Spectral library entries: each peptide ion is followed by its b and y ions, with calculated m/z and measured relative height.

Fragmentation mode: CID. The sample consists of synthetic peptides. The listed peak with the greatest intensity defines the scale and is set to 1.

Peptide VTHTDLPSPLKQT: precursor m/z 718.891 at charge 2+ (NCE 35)
248.124,0.05 (y2)|338.182,0.07 (b3)|376.219,0.10 (y3)|426.217,0.01 (b8++)|
439.230,0.05 (b4)|499.779,0.02 (y9++)|550.303,0.08 (y10++)|554.257,0.25 (b5)|
586.356,0.35 (y5)|595.332,0.05 (b11++)|618.833,0.74 (y11++)|659.362,1.00 (b12++)|
667.341,0.45 (b6)|669.357,0.17 (y12++)|673.388,0.05 (y6)|764.394,0.05 (b7)|
770.441,0.48 (y7)|851.426,0.27 (b8)|883.525,0.30 (y8)|998.552,0.13 (y9)|
1061.563,0.30 (b10)|1099.599,0.20 (y10)|1189.658,0.40 (b11)|1236.658,0.04 (y11)

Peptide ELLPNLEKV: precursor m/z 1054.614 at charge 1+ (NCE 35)
375.224,0.01 (y3)|488.308,0.04 (y4)|567.314,0.08 (b5)|602.351,0.01 (y5)|
680.398,0.10 (b6)|699.404,1.00 (y6)|809.440,0.16 (b7)|812.488,0.19 (y7)|
925.572,0.06 (y8)|937.535,0.07 (b8)

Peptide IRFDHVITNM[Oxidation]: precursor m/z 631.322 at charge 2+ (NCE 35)
270.192,0.03 (b2)|280.096,0.18 (y2)|335.177,0.03 (b5++)|381.144,0.37 (y3)|
384.711,0.10 (b6++)|417.261,0.02 (b3)|423.195,0.01 (y7++)|441.253,0.13 (b7++)|
491.777,0.07 (b8++)|494.228,0.29 (y4)|532.288,0.18 (b4)|548.799,0.32 (b9++)|
574.779,0.18 (y9++)|593.296,0.08 (y5)|669.347,0.24 (b5)|730.355,0.07 (y6)|
768.415,0.60 (b6)|881.499,1.00 (b7)|982.547,0.16 (b8)|992.451,0.04 (y8)|
1096.590,0.10 (b9)

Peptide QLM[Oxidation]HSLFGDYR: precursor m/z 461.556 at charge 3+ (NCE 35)
227.108,0.02 (y3++)|242.150,0.03 (b2)|255.619,0.05 (y4++)|307.142,0.02 (b5++)|
329.153,0.42 (y5++)|338.182,1.00 (y2)|363.684,0.15 (b6++)|385.695,0.02 (y6++)|
429.211,0.08 (y7++)|437.218,0.15 (b7++)|453.209,0.16 (y3)|497.741,0.03 (y8++)|
510.231,0.58 (y4)|523.242,0.50 (b9++)|526.244,0.03 (b4)|571.258,0.10 (y9++)|
613.276,0.02 (b5)|627.800,0.02 (y10++)|657.299,0.66 (y5)|726.360,0.08 (b6)|
770.383,0.03 (y6)|857.415,0.02 (y7)

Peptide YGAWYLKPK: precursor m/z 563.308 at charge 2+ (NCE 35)
221.092,0.36 (b2)|244.166,0.33 (y2)|292.129,0.24 (b3)|372.261,0.31 (y3)|
417.747,0.12 (y6++)|453.266,0.41 (y7++)|478.208,0.25 (b4)|481.777,0.37 (y8++)|
485.345,0.43 (y4)|641.272,0.20 (b5)|648.408,1.00 (y5)|754.356,0.33 (b6)|
834.487,0.68 (y6)|882.451,0.16 (b7)|905.524,0.18 (y7)|962.546,0.14 (y8)|
979.504,0.04 (b8)

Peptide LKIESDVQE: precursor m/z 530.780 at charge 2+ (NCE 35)
242.186,0.13 (b2)|276.119,0.23 (y2)|286.176,0.01 (b5++)|343.690,0.01 (b6++)|
355.270,0.09 (b3)|375.187,0.13 (y3)|393.224,0.05 (b7++)|457.253,0.60 (b8++)|
474.238,0.08 (y8++)|484.313,0.44 (b4)|490.214,0.10 (y4)|571.345,0.13 (b5)|
577.246,0.29 (y5)|686.372,0.85 (b6)|706.289,0.08 (y6)|785.440,0.58 (b7)|
819.373,0.26 (y7)|913.499,1.00 (b8)

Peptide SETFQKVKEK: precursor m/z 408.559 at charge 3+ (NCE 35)
147.113,0.02 (y1)|217.082,0.16 (b2)|276.155,0.02 (y2)|316.211,0.01 (y5++)|
318.130,0.01 (b3)|380.240,0.03 (y6++)|453.774,0.12 (y7++)|503.319,0.04 (y4)|
504.298,1.00 (y8++)|539.282,0.07 (b9++)|568.819,0.09 (y9++)|631.414,0.02 (y5)|
759.472,0.02 (y6)

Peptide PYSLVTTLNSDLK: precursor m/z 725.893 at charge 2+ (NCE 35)
260.197,0.04 (y2)|261.123,0.07 (b2)|348.155,0.12 (b3)|375.224,0.02 (y3)|
461.239,0.14 (b4)|462.256,0.07 (y4)|560.308,0.25 (b5)|576.299,0.16 (y5)|
661.356,0.08 (b6)|677.367,0.01 (y12++)|689.383,0.14 (y6)|762.403,0.02 (b7)|
790.430,0.26 (y7)|875.487,0.04 (b8)|891.478,1.00 (y8)|989.530,0.02 (b9)|
990.547,0.44 (y9)|1076.562,0.01 (b10)|1103.631,0.11 (y10)|1190.663,0.38 (y11)|
1191.589,0.30 (b11)|1304.673,0.02 (b12)|1353.726,0.03 (y12)